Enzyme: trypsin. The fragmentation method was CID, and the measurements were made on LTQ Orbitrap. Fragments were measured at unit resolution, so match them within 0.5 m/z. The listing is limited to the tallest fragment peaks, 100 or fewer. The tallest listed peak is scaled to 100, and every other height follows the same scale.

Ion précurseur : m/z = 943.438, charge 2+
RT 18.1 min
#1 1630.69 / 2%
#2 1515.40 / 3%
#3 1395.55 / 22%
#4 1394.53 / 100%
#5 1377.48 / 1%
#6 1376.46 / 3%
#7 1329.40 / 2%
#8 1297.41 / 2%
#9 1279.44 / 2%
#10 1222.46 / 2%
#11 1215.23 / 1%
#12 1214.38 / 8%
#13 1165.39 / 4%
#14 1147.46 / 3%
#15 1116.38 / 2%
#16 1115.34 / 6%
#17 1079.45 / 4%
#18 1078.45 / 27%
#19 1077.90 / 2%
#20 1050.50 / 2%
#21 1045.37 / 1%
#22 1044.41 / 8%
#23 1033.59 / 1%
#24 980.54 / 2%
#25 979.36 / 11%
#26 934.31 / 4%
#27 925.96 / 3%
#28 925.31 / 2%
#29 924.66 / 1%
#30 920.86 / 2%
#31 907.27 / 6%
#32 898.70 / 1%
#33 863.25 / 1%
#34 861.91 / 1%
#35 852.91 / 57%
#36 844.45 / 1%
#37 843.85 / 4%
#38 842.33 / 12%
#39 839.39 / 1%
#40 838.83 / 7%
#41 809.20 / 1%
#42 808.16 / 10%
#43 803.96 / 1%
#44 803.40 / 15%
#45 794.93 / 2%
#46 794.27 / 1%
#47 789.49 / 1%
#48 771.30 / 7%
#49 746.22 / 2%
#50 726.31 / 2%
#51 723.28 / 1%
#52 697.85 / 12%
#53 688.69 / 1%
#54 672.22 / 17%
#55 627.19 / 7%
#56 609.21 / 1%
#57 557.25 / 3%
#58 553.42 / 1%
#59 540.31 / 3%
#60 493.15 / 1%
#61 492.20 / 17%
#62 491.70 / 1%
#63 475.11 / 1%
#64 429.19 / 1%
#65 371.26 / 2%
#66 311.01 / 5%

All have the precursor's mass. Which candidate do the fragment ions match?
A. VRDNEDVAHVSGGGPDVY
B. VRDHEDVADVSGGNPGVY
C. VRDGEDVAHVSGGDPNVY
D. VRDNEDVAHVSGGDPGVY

C, peptide VRDGEDVAHVSGGDPNVY.

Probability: 0.99
Ions assigned:
  1394.53 b14
  852.91 b17^2+
  1078.45 b10
  1395.55 b14 isotope
  492.20 y4
  672.22 b6
  803.40 b16^2+
  697.85 b14^2+
  842.33 b8
  979.36 b9
  808.16 y8
  1214.38 y12
  1044.41 y10
  771.30 b7
  907.27 y9
  1115.34 y11
  843.85 b17-H2O^2+
  1079.45 b10 isotope
  934.31 precursor-H2O^2+
  1165.39 b11
  1376.46 b14-H2O
  1147.46 b11-H2O
  557.25 b5
  1222.46 b12
  1050.50 a10
  1329.40 y13
  980.54 b9 isotope
  1116.38 y11 isotope
  809.20 y8 isotope
  1215.23 y12 isotope
  493.15 y4 isotope
  1045.37 y10 isotope